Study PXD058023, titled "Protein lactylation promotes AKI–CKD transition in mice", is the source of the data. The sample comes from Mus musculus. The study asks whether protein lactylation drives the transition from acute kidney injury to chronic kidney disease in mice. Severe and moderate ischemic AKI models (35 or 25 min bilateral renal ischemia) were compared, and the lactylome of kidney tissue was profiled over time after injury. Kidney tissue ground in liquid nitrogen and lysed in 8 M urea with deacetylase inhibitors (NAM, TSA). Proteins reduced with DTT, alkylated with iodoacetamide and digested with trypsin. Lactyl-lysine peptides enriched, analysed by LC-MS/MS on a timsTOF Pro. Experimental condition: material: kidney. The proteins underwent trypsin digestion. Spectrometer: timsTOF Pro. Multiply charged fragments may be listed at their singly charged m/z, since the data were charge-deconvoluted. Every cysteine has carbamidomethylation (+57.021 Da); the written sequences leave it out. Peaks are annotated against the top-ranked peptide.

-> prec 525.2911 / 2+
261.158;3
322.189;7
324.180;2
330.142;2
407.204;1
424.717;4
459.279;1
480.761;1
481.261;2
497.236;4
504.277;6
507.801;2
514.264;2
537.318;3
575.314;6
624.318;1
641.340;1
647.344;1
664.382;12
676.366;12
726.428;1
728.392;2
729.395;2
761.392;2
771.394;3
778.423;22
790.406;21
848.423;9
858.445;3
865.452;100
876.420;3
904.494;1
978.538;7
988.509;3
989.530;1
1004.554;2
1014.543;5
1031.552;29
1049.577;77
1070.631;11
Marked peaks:
y2 +FR	322.189
y4 +QK[+86.0368]	664.382
y5 +N	778.423
y6 +S	865.452
y7 +L	978.538
b5	514.264
b6 +K[+86.0368]	728.392
y4-NH3²⁺	324.180
y5-NH3	761.392
y6-NH3	848.423
y6-NH3²⁺	424.717
y7-NH3²⁺	481.261
b5-NH3	497.236
b7-NH3	858.445
parent	1049.577
int SNQ	330.142
Leading candidate: ALSNQK[+86.0368]FR (highly likely)
PTMs: hydroxyisobutyrylation on K6; Monoisotopic mass: 1048.5665 Da; Precursor mass error: +1.1 ppm; Bond coverage: 6 of 7; Neutral mass: 1048.568 Da; Order not fixed by the main ion series: F7-R8